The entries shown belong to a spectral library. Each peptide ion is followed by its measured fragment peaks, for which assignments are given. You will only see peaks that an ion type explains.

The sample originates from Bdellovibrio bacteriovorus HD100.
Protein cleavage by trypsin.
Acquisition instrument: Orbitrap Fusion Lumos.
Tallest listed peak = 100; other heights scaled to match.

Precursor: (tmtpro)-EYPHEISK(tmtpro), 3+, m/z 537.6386
207.124   5 (internal PH-28)
235.119   9 (internal PH)
267.108   2 (internal HE)
305.215   6 (whole tag)
364.161   4 (internal PHE)
416.219   27 (b4(2+))
434.257   36 (b1)
451.320   19 (y1)
480.740   20 (b5(2+))
569.325   9 (a2)
597.320   100 (b2)
651.436   23 (y3)
694.373   10 (b3)
762.468   3 (y4-18)
780.479   15 (y4)
803.436   2 (a4)
831.431   4 (b4)
917.535   4 (y5)
1014.588   2 (y6)
1073.564   1 (b6)
1074.563   1 (b6 M+1)
Probability correct: 0.99

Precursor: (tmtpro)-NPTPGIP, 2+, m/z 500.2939
116.070   45 (y1)
155.081   23 (internal PG)
229.154   2 (y2)
268.165   12 (y3-18)
286.179   28 (y3)
305.213   5 (whole tag)
383.228   3 (y4)
391.262   6 (a1)
419.256   100 (b1)
516.310   9 (b2)
589.361   16 (a3)
599.346   10 (b3-18)
600.330   2 (b3-17)
617.356   68 (b3)
696.397   1 (b4-18)
743.436   6 (a5)
753.421   2 (b5-18)
754.404   4 (b5-17)
771.430   70 (b5)
856.519   10 (a6)
884.514   8 (b6)
Probability correct: 0.99

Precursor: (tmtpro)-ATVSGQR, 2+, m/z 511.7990
175.119   85 (y1)
286.152   15 (y2-17)
360.199   21 (y3)
376.252   39 (b1)
430.205   20 (y4-17)
447.231   27 (y4)
477.300   88 (b2)
546.300   24 (y5)
576.370   100 (b3)
647.345   33 (y6)
663.400   62 (b4)
720.420   39 (b5)
Probability correct: 0.99